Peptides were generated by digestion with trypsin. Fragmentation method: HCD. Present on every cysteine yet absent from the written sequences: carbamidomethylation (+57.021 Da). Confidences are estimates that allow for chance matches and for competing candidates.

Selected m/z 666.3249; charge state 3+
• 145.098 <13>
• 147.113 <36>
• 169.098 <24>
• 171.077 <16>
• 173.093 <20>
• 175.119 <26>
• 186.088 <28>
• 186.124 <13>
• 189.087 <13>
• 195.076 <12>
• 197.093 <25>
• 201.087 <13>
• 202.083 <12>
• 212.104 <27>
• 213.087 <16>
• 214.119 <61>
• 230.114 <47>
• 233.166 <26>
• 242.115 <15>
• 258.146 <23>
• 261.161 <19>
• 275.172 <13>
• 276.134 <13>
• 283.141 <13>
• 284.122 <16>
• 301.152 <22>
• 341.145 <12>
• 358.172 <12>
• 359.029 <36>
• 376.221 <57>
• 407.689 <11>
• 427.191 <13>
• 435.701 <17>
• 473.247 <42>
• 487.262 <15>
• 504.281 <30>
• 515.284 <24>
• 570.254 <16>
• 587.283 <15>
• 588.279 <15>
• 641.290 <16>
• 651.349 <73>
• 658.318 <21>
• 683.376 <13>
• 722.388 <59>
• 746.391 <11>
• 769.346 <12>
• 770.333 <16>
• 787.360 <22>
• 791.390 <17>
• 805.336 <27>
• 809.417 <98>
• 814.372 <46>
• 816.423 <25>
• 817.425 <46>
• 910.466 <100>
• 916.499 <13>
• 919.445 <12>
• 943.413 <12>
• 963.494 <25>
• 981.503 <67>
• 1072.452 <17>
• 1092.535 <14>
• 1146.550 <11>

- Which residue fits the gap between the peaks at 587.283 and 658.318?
  For a gap of 71.035, the match is alanine (A), with residue mass 71.037.

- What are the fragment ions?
  y1 147.113, y2 275.172, y3 376.221, y4 504.281, y5 651.349, y6 722.388, y7 809.417, y8 910.466, y9 981.503, b2 214.119, b3 301.152, b6 587.283, b7 658.318, b8 787.360, y2-NH3 258.146, y9-H2O 963.494, y10-NH3 1092.535, b2-NH3 197.093, b3-H2O 283.141, b3-NH3 284.122, b6-NH3 570.254, b7-NH3 641.290, b8-H2O 769.346, b8-NH3 770.333, a2 186.124, int(TA-CO) 145.098, int(ST-H2O) 171.077, int(TA) 173.093, int(AN) 186.088, int(ST) 189.087, int(AE) 201.087, int(NS) 202.083, int(TQ-H2O) 212.104, int(TQ) 230.114, int(FQ) 276.134, int(QTQ) 358.172

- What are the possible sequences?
  1. VNSTANAETQATSAFQTQK 99%

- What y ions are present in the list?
  y1, y2, y3, y4, y5, y6, y7, y8 and y9.

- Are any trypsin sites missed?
  Missed sites: 0.

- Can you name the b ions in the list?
  b2, b3, b6, b7 and b8.

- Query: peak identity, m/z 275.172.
  The peak at m/z 275.172 comes from y2, that is, the last 2 residues (QK), charge 1+.